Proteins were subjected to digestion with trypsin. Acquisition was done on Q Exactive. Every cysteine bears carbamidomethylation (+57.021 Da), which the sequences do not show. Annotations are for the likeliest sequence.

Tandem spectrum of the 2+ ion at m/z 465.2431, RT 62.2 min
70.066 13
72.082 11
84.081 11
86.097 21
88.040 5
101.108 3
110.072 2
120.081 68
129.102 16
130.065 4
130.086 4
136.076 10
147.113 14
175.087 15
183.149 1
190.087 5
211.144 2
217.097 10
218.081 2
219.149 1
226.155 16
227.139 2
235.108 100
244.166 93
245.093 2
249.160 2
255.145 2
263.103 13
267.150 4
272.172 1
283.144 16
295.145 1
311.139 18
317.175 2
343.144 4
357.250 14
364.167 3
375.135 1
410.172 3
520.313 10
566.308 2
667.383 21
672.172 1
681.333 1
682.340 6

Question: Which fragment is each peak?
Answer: 147.113 -> y1+ +K; 244.166 -> y2+ +P; 357.250 -> y3+ +L; 520.313 -> y4+ +Y; 667.383 -> y5+ +F; 263.103 -> b2+ +DF; 410.172 -> b3+ +F; 129.102 -> y1-H2O+; 130.086 -> y1-NH3+; 226.155 -> y2-H2O+; 227.139 -> y2-NH3+; 245.093 -> b2-H2O+; 88.040 -> a1+; 235.108 -> a2+; 183.149 -> int(LP-CO); 211.144 -> int(LP); 267.150 -> int(FF-CO); 283.144 -> int(FY-CO); 295.145 -> int(FF); 311.139 -> int(FY); 70.066 -> immonium P; 84.081 -> immonium K-NH3; 86.097 -> immonium L/I; 101.108 -> immonium K; 120.081 -> immonium F; 136.076 -> immonium Y

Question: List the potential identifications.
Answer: DFFYLPK, 0.99

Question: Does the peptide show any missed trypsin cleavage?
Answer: No site was missed.

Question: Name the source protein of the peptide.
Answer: Chromosomal replication initiator protein DnaA (dnaA, A0A0B7GSL8, Treponema phagedenis), residues 359 to 365.

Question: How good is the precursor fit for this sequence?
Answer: Since the calculated m/z is 465.2420, the error works out to +2.4 ppm.